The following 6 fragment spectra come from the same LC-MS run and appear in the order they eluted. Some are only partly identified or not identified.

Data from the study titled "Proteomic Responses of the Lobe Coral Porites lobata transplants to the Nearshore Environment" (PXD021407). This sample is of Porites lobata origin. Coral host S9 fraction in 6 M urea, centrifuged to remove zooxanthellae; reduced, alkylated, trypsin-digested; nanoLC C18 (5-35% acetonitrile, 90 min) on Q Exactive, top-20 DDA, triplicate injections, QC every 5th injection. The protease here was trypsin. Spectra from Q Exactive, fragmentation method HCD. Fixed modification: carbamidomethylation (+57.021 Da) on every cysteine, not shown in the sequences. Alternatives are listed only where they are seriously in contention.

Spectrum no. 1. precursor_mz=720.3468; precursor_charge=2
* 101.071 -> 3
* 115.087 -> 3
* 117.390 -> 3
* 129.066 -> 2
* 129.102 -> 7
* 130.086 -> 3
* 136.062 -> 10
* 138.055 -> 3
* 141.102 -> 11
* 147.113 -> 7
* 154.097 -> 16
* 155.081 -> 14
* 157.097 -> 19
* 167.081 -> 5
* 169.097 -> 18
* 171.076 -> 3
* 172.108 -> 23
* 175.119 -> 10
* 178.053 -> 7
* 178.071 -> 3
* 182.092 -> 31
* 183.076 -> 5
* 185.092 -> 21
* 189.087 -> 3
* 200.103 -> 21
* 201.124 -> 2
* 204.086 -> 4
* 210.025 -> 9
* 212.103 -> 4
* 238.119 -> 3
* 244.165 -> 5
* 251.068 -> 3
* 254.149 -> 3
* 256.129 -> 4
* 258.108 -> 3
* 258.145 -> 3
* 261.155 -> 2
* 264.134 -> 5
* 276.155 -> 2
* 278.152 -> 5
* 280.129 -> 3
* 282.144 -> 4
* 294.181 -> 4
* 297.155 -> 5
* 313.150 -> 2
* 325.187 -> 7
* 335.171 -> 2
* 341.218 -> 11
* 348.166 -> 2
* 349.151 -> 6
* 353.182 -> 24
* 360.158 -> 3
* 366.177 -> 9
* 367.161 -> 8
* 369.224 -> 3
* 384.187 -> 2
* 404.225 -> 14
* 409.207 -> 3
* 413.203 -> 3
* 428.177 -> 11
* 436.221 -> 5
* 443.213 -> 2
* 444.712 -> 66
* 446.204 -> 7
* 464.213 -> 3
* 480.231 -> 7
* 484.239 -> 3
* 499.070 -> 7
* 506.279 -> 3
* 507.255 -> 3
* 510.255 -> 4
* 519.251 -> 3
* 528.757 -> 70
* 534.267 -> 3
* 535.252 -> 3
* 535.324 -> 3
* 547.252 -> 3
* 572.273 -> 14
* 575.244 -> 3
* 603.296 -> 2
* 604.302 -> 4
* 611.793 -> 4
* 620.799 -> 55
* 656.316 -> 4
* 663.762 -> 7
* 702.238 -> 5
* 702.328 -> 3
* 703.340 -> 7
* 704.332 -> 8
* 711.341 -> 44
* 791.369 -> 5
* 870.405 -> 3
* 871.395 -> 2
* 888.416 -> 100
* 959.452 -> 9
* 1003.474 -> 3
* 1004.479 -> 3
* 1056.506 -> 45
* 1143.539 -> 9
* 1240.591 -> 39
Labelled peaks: y1 (175.119), y3 (404.225), y4 (519.251), y6 (704.332), y7 (791.369), y8 (888.416), y8^2+ (444.712), y9 (959.452), y9^2+ (480.231), y10 (1056.506), y10^2+ (528.757), y11 (1143.539), y11^2+ (572.273), y12 (1240.591), y12^2+ (620.799), y13^2+ (656.316), b2 (200.103), b3 (297.155), b4 (384.187), y8-18 (870.405), y8-17 (871.395), y12-18^2+ (611.793), b2-18 (182.092), b2-17 (183.076), b3-17 (280.129), b4-18 (366.177), b4-17 (367.161), b5-17 (464.213), b6-18 (534.267), b6-17 (535.252), a1 (101.071), a2 (172.108), p-18^2+ (711.341), AP-28 internal (141.102), PS-28 internal (157.097), PS-18 internal (167.081), AP internal (169.097), PS internal (185.092), APS-18 internal (238.119), APS internal (256.129), PSP-18 internal (264.134), PSP internal (282.144), APSG internal (313.150), APSP internal (353.182)
ID: QAPSPAPSGQDTQR
Match probability: 0.99
PTMs: none | Mass error: -0.7 ppm | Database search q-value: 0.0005 | Protein match: Adenylyl cyclase-associated protein (PLOB_00029836, A0ABN8NUV2)

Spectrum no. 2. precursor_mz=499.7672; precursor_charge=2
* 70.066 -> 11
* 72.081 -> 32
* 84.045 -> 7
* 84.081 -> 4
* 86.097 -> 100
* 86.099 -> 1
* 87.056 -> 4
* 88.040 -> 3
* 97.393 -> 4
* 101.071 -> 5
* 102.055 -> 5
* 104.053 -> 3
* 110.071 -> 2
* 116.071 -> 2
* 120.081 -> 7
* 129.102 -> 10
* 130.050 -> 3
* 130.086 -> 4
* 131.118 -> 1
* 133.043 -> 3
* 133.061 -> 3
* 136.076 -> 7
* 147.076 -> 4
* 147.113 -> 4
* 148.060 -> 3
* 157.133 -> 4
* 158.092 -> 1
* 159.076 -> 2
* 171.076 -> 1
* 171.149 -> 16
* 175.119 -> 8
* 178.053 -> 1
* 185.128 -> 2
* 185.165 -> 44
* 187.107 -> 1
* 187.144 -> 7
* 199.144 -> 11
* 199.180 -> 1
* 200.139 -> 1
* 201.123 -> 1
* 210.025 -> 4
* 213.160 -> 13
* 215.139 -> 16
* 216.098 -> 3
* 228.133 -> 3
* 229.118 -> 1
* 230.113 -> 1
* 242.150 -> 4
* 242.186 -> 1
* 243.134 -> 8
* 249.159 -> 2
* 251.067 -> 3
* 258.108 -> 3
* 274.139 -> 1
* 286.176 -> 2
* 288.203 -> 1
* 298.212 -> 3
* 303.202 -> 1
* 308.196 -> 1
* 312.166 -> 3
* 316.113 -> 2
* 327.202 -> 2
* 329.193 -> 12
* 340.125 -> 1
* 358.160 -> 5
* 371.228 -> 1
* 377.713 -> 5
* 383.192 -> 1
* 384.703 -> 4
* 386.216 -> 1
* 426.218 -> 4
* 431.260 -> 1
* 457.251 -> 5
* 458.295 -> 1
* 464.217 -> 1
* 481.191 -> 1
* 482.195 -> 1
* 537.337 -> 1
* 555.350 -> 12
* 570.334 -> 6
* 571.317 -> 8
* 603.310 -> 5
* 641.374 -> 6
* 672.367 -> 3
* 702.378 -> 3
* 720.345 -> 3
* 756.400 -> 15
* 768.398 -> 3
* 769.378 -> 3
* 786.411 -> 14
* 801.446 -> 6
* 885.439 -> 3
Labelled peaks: y1 (175.119), y3 (329.193), y4 (457.251), y5 (570.334), y6 (641.374), y7 (756.400), y8 (885.439), b2 (243.134), b3 (358.160), y1-17 (158.092), y3-17 (312.166), a2 (215.139), EDA internal (316.113), immonium P (70.066), immonium E-18 (84.045), immonium L/I (86.097), immonium D (88.040), immonium Q (101.071), immonium E (102.055)
ID: IEDALQPGR
Match probability: 0.99
PTMs: none | Mass error: +0.6 ppm | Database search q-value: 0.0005 | Protein match: fructose-bisphosphatase (PLOB_00000866, A0ABN8N9A2)

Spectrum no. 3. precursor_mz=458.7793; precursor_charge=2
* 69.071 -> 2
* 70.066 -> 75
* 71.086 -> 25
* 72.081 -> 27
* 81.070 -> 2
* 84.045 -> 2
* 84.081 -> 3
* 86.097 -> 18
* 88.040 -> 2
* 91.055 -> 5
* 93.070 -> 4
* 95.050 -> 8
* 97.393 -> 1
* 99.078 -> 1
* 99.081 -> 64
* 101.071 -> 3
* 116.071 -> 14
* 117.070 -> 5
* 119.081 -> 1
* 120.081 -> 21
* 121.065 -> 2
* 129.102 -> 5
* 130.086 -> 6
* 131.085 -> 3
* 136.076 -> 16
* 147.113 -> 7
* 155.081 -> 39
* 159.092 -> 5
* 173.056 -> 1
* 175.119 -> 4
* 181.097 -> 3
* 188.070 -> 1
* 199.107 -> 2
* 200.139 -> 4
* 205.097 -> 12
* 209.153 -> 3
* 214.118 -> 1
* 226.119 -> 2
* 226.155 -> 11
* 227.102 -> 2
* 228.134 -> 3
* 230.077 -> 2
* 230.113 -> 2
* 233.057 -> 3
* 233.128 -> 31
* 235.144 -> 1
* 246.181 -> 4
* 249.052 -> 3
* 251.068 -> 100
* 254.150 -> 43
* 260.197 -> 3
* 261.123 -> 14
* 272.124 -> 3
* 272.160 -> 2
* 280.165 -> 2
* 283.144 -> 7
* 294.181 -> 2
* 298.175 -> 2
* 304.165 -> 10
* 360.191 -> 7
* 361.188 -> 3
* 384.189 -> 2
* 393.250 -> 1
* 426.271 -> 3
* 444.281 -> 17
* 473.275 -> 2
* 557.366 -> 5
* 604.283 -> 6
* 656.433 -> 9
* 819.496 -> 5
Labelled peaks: y1 (147.113), y2 (246.181), y4 (444.281), y5 (557.366), y6 (656.433), y7 (819.496), b2 (261.123), b3 (360.191), b4 (473.275), y1-18 (129.102), y1-17 (130.086), y4-18 (426.271), a2 (233.128), PTV-18 internal (280.165), PTV internal (298.175), immonium P (70.066), immonium V (72.081), immonium K-17 (84.081), immonium L/I (86.097), immonium Y (136.076)
ID: PYVLPTVK
Match probability: 0.90
PTMs: none | Mass error: +1.2 ppm | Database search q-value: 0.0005 | Protein match: Aspartate aminotransferase (PLOB_00025903, A0ABN8RS65)

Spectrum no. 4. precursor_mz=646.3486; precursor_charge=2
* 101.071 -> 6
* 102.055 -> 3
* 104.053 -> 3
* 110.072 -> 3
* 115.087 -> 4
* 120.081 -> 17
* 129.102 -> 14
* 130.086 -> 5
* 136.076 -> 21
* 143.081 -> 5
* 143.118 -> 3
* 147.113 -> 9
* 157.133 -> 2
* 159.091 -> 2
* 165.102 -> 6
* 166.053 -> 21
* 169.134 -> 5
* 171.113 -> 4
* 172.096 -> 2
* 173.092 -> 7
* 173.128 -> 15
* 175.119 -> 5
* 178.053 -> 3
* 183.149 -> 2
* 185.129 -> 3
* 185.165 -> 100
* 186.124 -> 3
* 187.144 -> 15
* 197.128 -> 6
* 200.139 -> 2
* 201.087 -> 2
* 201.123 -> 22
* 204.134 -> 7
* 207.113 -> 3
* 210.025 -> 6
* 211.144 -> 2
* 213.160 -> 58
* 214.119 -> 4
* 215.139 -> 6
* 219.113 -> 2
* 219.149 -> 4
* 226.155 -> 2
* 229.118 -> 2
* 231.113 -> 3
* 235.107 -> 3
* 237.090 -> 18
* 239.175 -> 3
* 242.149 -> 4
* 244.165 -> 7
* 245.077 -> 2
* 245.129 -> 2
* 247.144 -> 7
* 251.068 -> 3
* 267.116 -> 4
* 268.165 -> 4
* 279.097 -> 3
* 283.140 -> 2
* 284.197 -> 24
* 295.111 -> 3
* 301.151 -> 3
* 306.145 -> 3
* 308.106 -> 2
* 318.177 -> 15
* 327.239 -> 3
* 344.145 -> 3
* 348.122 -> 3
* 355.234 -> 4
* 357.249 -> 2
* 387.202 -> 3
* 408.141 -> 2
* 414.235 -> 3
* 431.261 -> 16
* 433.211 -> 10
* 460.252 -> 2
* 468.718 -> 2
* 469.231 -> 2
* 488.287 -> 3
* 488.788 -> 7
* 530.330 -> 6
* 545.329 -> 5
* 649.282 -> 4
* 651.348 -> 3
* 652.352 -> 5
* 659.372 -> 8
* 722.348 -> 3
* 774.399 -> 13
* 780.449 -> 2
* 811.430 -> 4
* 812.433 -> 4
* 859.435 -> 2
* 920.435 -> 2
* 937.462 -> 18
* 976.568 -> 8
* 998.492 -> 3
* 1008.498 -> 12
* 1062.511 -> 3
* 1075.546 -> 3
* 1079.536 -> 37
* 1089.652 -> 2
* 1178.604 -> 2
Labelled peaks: y1 (147.113), y2 (204.134), y3 (318.177), y4 (431.261), y5 (530.330), y6 (659.372), y7 (774.399), y8 (937.462), y8^2+ (469.231), y9 (1008.498), y10 (1079.536), y11 (1178.604), b2 (213.160), b3 (284.197), b4 (355.234), y1-18 (129.102), y1-17 (130.086), y2-18 (186.124), y3-17 (301.151), y4-17 (414.235), y8-17 (920.435), y10-17 (1062.511), a2 (185.165), a4 (327.239), AA-28 internal (115.087), AA internal (143.081), VA-28 internal (143.118), VA internal (171.113), EV-28 internal (201.123), AY-28 internal (207.113), EV internal (229.118), AY internal (235.107), VAA internal (242.149), DE internal (245.077), YD internal (279.097), AAY internal (306.145), DEV internal (344.145), YDE internal (408.141), immonium E (102.055), immonium Y (136.076)
ID: LVAAYDEVLNGK
Match probability: 0.99
PTMs: none | Mass error: +0.5 ppm | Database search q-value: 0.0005 | Protein match: Adenylyl cyclase-associated protein (PLOB_00029836, A0ABN8NUV2)

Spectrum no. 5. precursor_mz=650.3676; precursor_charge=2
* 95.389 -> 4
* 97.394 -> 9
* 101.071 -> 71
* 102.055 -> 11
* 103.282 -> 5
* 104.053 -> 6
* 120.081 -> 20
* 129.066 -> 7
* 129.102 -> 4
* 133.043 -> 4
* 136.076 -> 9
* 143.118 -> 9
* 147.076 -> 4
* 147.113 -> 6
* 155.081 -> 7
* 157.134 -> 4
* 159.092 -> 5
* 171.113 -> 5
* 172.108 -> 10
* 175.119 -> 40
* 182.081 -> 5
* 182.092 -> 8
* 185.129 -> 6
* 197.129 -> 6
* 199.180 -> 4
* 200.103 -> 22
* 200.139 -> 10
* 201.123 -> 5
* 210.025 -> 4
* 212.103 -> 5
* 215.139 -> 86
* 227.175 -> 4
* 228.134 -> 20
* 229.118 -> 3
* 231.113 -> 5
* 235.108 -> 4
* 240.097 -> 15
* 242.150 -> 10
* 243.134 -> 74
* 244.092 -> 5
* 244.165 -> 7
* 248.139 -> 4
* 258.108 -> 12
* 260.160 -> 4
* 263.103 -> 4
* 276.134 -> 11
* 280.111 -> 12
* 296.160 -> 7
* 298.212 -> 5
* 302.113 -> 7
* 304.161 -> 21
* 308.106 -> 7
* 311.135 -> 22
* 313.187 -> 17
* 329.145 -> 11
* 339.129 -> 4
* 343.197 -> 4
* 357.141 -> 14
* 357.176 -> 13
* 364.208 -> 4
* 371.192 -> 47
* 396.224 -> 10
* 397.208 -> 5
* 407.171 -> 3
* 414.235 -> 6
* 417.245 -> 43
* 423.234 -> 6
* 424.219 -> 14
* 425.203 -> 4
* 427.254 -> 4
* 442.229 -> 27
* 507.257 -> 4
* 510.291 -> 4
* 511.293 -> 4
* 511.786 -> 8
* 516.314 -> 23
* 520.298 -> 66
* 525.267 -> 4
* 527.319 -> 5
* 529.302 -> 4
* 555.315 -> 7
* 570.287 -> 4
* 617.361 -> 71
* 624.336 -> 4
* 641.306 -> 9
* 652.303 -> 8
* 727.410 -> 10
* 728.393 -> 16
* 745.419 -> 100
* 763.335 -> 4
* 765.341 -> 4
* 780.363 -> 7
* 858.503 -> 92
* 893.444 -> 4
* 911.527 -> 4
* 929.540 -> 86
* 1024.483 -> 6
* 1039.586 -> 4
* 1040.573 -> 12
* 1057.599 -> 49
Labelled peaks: no assignments
ID: no reliable match

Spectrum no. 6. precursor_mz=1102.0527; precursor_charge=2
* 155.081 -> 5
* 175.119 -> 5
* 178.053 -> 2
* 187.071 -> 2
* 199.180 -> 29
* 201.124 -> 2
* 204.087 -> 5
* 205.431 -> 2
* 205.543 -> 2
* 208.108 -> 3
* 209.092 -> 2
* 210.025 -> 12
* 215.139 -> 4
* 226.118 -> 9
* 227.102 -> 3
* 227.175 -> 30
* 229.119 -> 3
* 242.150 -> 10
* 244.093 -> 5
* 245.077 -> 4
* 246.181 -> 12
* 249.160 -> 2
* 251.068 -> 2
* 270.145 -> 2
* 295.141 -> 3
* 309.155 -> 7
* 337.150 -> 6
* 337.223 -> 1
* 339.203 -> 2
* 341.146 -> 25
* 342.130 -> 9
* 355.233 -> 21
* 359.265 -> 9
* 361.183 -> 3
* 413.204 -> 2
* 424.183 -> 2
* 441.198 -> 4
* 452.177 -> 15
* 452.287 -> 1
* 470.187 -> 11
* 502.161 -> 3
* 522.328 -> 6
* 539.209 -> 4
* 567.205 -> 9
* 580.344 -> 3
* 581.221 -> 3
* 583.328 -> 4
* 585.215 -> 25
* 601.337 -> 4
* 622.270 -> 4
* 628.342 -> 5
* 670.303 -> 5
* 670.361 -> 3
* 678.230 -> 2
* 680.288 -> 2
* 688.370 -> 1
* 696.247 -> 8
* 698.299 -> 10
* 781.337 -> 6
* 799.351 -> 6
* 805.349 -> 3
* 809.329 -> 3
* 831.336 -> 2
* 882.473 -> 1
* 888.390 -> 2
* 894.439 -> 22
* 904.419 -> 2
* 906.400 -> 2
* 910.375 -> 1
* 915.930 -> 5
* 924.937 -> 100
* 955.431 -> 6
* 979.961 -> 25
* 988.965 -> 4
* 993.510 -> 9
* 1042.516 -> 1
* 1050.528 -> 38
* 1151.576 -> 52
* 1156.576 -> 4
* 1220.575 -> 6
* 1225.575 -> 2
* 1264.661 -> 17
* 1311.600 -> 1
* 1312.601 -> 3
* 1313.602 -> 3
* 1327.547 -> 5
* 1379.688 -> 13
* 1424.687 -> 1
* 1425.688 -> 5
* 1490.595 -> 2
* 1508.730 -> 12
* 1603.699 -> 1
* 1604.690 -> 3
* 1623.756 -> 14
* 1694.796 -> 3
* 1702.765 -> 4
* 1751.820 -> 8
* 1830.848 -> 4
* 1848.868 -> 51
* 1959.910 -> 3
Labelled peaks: y2 (246.181), y3 (359.265), y4 (522.328), y8 (894.439), y9 (993.510), y10 (1050.528), y11 (1151.576), y12 (1264.661), y13 (1379.688), y14 (1508.730), y15 (1623.756), y16 (1694.796), y17 (1751.820), y18 (1848.868), y18^2+ (924.937), y19^2+ (988.965), b2 (227.175), b3 (355.233), b4 (452.287), b6 (580.344), y18-18 (1830.848), y18-18^2+ (915.930), y19-17 (1959.910), y19-18^2+ (979.961), b3-18 (337.223), a2 (199.180), PG internal (155.081), AD internal (187.071), DI-28 internal (201.124), IT internal (215.139), QP internal (226.118), DI internal (229.119), LQ internal (242.150), GAD internal (244.093), DE internal (245.077), LQP internal (339.203), PGAD internal (341.146), PGADE internal (470.187), PGADED internal (585.215)
ID: ILQPGADEDITGVN[Ammonia-loss]GSMYLVK
Match probability: 0.70